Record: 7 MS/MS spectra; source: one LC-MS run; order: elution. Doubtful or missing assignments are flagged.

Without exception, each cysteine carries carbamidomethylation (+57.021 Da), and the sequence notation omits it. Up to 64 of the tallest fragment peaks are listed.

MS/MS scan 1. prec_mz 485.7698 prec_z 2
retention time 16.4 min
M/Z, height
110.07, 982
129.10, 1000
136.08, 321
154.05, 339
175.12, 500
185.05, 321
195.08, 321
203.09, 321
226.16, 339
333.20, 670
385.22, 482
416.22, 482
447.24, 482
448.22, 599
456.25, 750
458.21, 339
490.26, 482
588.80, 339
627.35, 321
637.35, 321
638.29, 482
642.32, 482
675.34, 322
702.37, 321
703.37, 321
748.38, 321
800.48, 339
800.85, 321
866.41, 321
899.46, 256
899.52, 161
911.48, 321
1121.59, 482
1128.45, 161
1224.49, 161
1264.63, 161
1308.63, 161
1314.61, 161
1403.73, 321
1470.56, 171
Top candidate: unidentified

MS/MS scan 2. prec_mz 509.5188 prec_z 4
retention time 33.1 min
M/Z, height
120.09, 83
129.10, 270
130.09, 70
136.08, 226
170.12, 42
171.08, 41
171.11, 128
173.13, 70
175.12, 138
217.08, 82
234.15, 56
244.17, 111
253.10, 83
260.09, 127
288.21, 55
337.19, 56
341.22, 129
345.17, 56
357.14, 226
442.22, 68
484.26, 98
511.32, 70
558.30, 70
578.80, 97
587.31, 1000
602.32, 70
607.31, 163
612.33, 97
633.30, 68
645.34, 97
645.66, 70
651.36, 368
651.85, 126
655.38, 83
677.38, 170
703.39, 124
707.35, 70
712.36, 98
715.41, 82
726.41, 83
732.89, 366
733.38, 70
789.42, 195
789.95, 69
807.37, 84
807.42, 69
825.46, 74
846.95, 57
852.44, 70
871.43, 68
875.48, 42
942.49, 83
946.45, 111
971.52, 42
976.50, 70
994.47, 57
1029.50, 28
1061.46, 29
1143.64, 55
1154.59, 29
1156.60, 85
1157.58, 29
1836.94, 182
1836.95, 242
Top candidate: TPSGDLYKPLRAEGNNFR
Confidence in the match: 90%
Not ruled out: none
Mods: none
Chemical formula: C89H139N27O28
Calculated monoisotopic mass: 2034.0283 Da
Explained intensity: 48%
Peak assignments: 175.12 [y1], 807.37 [y7], 587.31 [y10++], 651.36 [y11++], 732.89 [y12++], 789.42 [y13++], 846.95 [y14++], 1836.94 [y16], 645.34 [y17+++], 484.26 [y17++++], 946.45 [y8-NH3], 1156.60 [y10-NH3], 578.80 [y10-NH3++], 171.11 [a2], 260.09 [int(SGD)], 357.14 [int(PSGD)], 136.08 [Y immonium]

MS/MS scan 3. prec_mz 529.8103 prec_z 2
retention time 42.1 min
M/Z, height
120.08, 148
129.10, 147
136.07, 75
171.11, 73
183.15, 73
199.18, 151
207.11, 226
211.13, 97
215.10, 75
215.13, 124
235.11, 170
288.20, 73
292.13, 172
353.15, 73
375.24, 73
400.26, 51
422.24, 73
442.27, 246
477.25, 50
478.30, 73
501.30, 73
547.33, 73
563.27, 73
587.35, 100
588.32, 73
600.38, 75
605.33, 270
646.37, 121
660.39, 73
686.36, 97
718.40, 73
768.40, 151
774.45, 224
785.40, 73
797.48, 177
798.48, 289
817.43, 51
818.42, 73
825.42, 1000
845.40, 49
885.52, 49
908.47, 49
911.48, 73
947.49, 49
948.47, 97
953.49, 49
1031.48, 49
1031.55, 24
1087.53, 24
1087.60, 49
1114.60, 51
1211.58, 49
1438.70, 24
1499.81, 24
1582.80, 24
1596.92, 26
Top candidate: no peptide assigned

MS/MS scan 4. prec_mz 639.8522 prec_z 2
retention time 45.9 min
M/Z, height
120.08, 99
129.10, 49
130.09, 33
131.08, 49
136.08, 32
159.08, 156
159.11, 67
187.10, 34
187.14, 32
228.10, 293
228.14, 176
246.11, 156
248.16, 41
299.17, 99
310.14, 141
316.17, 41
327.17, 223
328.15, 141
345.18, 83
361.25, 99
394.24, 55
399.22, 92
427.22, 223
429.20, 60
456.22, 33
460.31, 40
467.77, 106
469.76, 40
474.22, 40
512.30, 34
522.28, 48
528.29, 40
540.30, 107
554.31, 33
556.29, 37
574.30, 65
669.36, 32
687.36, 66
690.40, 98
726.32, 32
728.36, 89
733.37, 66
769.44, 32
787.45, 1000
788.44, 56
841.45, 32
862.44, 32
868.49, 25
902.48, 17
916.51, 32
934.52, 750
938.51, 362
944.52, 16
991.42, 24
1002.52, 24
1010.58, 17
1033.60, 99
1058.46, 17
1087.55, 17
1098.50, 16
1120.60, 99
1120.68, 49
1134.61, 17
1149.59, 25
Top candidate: no peptide assigned

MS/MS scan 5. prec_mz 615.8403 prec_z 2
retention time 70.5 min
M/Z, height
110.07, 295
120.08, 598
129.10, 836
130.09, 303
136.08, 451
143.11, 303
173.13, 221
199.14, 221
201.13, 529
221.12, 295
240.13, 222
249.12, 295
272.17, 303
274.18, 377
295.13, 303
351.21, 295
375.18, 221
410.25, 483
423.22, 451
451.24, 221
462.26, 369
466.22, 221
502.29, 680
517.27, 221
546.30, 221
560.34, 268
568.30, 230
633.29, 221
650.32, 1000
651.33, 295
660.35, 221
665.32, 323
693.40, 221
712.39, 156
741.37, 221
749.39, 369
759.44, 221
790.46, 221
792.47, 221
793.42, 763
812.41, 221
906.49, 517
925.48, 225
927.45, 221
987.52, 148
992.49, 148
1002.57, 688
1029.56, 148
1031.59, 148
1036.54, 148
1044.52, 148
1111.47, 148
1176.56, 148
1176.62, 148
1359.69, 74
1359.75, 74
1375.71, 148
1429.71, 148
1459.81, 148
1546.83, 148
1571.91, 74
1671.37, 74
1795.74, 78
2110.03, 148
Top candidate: no confident match

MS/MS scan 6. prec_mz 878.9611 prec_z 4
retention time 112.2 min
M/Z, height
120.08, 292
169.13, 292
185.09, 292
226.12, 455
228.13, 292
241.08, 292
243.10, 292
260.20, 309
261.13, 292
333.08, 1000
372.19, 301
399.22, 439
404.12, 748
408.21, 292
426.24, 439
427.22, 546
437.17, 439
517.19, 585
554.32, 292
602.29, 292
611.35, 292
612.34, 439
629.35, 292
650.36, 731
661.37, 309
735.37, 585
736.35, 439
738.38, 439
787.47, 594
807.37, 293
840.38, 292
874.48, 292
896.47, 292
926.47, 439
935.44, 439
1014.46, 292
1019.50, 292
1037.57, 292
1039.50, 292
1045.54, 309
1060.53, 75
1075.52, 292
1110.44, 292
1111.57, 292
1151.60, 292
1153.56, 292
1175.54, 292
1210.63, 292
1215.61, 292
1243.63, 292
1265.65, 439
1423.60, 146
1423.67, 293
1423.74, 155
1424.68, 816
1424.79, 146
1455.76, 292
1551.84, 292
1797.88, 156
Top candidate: unassigned

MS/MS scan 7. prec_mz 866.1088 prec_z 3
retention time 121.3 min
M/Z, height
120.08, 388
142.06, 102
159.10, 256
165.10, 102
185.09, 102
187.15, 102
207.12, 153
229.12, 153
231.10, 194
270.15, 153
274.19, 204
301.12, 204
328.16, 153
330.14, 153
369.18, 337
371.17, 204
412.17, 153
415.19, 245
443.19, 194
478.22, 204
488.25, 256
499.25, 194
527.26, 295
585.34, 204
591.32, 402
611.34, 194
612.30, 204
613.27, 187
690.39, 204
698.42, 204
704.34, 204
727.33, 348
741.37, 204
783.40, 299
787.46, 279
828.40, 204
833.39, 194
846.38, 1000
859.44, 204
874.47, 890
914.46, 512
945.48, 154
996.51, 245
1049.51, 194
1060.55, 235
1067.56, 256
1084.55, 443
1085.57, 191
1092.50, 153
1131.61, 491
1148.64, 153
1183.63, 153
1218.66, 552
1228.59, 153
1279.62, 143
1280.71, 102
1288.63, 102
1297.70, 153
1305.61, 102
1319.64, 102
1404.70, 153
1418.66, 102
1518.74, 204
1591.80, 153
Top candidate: MKSIEMEIDTLSSSFKATVSHVR
Confidence in the match: 40%
Not ruled out: none
Peak assignments: 274.19 [y2], 1131.61 [y10], 1218.66 [y11], 874.47 [y16++], 914.46 [b16++], 330.14 [b3-NH3], 1084.55 [b20-H2O++], 120.08 [F immonium]

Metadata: Origin (species): Cyprinus carpio. Recorded for this sample: material: skin mucus; treatment: Ichthyophthirius multifiliis exposure by cohabitation; time: 1 day post-exposure; group: exposed 1 day. Protease used: trypsin. Run on TripleTOF 5600.